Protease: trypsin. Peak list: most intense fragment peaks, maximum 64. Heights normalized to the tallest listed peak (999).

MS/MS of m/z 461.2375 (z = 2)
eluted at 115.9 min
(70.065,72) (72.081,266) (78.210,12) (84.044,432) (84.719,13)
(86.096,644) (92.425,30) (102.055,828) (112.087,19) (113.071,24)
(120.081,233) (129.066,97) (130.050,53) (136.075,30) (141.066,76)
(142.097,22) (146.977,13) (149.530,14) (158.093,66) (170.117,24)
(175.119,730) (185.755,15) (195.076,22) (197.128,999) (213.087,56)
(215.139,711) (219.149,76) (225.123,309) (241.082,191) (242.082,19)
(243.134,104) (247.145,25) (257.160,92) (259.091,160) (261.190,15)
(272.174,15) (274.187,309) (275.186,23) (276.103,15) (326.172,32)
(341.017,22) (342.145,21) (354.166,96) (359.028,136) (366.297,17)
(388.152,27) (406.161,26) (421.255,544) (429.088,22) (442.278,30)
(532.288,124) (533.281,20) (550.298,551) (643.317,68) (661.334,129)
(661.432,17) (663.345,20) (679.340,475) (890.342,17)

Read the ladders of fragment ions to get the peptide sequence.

From precursor m/z 461.2375 and charge 2+, the neutral mass comes to 920.460 Da.

y ladder, read from the C-terminal end, beginning with water plus a proton (19.018):
y1 175.119: +156.101 = R
y2 274.187: +99.068 = V
y3 421.255: +147.068 = F
y4 550.298: +129.043 = E
y5 679.340: +129.042 = E
Gap between the last y ion and the whole peptide (MH+): 242.13 = a mass that would fit E + L/I, or K + N

Result: <242.13>EEFVR, incomplete where a mass is shown.

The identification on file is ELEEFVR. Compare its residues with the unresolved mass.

Gap 242.13 -> EL (242.127)
The peptide's calculated mass is 920.460 Da.

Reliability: 99%
Matched peaks:
102.055 → a1
175.119 → y1
215.139 → a2
86.096 → Imm-L/I
550.298 → y4
421.255 → y3
679.340 → y5
84.044 → Imm-E-H2O
274.187 → y2
225.123 → b2-H2O
72.081 → Imm-V
120.081 → Imm-F
241.082 → int. EE-H2O
259.091 → int. EE
661.334 → y5-H2O
532.288 → y4-H2O
243.134 → b2
354.166 → b3-H2O
257.160 → y2-NH3
219.149 → int. FV-CO
158.093 → y1-NH3
388.152 → int. EEF-H2O
406.161 → int. EEF
247.145 → int. FV
112.087 → Imm-R-NH3